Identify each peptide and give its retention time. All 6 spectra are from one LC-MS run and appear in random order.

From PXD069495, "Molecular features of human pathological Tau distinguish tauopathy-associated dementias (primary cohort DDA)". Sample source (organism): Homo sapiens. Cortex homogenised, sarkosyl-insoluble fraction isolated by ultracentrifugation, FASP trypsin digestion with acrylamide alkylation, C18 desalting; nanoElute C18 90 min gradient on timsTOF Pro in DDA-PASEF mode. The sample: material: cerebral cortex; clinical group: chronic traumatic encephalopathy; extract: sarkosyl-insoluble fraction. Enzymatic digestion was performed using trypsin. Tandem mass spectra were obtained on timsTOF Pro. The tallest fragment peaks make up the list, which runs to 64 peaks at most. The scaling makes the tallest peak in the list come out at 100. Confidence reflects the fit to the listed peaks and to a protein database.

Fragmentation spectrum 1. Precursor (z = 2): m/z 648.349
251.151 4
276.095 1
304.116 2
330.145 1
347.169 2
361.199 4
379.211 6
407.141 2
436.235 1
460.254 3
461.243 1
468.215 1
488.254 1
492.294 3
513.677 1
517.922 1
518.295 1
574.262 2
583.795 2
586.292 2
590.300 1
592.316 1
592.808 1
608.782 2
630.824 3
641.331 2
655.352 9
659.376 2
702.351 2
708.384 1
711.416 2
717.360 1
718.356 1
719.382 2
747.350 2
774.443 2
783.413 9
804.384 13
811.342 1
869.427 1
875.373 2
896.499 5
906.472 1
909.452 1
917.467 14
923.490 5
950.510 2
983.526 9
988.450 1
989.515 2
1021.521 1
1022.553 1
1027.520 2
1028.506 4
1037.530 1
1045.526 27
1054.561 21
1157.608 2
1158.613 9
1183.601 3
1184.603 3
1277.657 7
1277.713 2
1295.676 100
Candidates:
#1 HLQISQEIGDR (0.99)
Explained peaks: [(251.151, "b2"), (330.145, "y3-NH3"), (347.169, "y3"), (361.199, "b3-H2O"), (379.211, "b3"), (460.254, "y4"), (492.294, "b4"), (717.360, "y6"), (804.384, "y7"), (917.467, "y8"), (989.515, "b9-NH3"), (1027.520, "y9-H2O"), (1028.506, "y9-NH3"), (1045.526, "y9"), (1158.613, "y10"), (1295.676, "precursor")]
Looks chimeric with: IEASLQHEITR [z=2] - y4 518.295, y5 655.352, y6 783.413, y7 896.499, y8 983.526, y9 1054.561
Elution time: 29.4 minutes

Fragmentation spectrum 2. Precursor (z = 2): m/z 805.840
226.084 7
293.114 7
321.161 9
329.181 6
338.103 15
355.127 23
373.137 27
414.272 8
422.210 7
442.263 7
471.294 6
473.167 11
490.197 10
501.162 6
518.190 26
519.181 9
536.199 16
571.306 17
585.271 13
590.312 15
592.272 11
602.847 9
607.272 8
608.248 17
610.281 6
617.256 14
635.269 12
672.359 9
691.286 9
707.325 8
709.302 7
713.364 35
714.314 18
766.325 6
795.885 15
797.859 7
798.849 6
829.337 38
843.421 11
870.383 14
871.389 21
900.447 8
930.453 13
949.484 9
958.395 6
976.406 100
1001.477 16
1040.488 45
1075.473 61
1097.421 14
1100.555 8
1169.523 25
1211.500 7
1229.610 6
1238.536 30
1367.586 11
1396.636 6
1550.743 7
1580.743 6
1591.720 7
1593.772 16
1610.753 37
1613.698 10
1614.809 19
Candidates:
#1 ENEYVFDEYTC[Propionamide]K (0.99)
Explained peaks: [(226.084, "b2-H2O"), (293.114, "EY internal"), (321.161, "y2"), (355.127, "b3-H2O"), (373.137, "b3"), (422.210, "y3"), (518.190, "b4-H2O"), (519.181, "b4-NH3"), (536.199, "b4"), (585.271, "y4"), (607.272, "a5"), (617.256, "b5-H2O"), (635.269, "b5"), (714.314, "y5"), (829.337, "y6"), (958.395, "y7-H2O"), (976.406, "y7"), (1075.473, "y8"), (1238.536, "y9"), (1367.586, "y10")]
Elution time: 51.6 minutes

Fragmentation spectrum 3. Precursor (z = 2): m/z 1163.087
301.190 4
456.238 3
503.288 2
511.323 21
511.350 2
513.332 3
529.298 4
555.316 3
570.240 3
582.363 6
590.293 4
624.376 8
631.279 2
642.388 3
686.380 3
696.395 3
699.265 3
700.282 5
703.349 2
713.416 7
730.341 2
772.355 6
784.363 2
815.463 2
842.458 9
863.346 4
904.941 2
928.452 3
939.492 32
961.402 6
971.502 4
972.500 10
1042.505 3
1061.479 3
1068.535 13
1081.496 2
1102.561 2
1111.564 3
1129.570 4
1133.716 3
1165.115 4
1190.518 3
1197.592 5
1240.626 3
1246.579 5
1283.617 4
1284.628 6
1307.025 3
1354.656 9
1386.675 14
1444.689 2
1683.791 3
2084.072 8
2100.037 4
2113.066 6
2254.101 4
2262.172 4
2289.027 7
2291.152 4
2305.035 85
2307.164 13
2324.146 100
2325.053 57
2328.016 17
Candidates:
#1 NVTLTLAEEASQEPEMAPLGPK (0.99)
Explained peaks: [(301.190, "y3"), (511.323, "y5"), (529.298, "b5"), (582.363, "y6"), (590.293, "y11-NH3^2"), (624.376, "b6-H2O"), (642.388, "b6"), (696.395, "b7-NH3"), (713.416, "b7"), (842.458, "b8"), (939.492, "y9"), (971.502, "b9"), (1068.535, "y10"), (1111.564, "b11-H2O"), (1129.570, "b11"), (1283.617, "y12"), (1354.656, "y13"), (1386.675, "b13"), (1683.791, "y16")]
Elution time: 77.8 minutes

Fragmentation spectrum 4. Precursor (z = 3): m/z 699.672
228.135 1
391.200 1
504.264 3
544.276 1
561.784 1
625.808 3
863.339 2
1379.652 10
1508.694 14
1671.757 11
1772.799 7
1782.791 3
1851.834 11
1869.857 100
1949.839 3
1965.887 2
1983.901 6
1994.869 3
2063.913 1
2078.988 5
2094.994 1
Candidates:
#1 LNPTYEEQDC[Propionamide]GPPGRPPR (0.99)
Explained peaks: [(228.135, "b2"), (504.264, "y9^2"), (561.784, "y10^2"), (625.808, "y11^2"), (1379.652, "y12"), (1508.694, "y13"), (1671.757, "y14"), (1772.799, "y15"), (1851.834, "y16-H2O"), (1869.857, "y16"), (1965.887, "y17-H2O"), (1983.901, "y17")]
Elution time: 31.7 minutes

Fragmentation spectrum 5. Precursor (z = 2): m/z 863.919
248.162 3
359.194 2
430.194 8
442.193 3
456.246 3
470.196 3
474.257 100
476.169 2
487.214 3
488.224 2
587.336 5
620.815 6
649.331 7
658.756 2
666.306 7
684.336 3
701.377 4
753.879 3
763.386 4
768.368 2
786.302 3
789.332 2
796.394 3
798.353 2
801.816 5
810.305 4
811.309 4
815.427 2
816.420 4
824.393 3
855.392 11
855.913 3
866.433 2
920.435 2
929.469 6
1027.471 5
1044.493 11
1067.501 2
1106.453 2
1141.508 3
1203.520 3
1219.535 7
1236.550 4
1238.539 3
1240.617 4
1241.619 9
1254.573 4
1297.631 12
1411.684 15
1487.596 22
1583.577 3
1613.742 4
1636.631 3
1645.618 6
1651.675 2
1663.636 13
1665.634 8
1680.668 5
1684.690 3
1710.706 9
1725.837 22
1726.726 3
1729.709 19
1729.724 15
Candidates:
#1 SDLNGPVDNNNIPETK (0.99)
Explained peaks: [(248.162, "y2"), (359.194, "y3-H2O"), (430.194, "b4"), (456.246, "y4-H2O"), (470.196, "b5-NH3"), (474.257, "y4"), (487.214, "b5"), (587.336, "y5"), (620.815, "y11^2"), (649.331, "y12^2"), (666.306, "b7-NH3"), (701.377, "y6"), (753.879, "y14-H2O^2"), (798.353, "b8"), (815.427, "y7"), (855.392, "precursor-NH3^2"), (929.469, "y8"), (1027.471, "y9-NH3"), (1044.493, "y9"), (1236.550, "b12-NH3"), (1240.617, "y11"), (1297.631, "y12"), (1411.684, "y13")]
Elution time: 38.3 minutes

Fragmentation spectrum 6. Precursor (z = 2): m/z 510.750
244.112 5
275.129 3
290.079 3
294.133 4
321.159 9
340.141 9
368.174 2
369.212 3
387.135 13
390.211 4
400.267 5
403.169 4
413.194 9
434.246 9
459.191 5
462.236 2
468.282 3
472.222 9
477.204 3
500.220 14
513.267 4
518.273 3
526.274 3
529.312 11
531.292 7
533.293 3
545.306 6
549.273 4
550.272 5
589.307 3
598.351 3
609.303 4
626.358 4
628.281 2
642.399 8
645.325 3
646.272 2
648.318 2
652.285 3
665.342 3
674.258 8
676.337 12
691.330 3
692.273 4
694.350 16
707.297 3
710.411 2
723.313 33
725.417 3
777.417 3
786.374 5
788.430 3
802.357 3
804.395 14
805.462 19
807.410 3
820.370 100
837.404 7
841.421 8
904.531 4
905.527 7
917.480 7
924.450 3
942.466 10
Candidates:
#1 SLPC[Propionamide]DIC[Propionamide]K (0.99)
Explained peaks: [(321.159, "y2"), (387.135, "PC[Propionamide]D internal"), (434.246, "y3"), (472.222, "b4"), (500.220, "LPC[Propionamide]D internal"), (549.273, "y4"), (723.313, "y5"), (802.357, "y6-H2O"), (820.370, "y6")]
Elution time: 31.4 minutes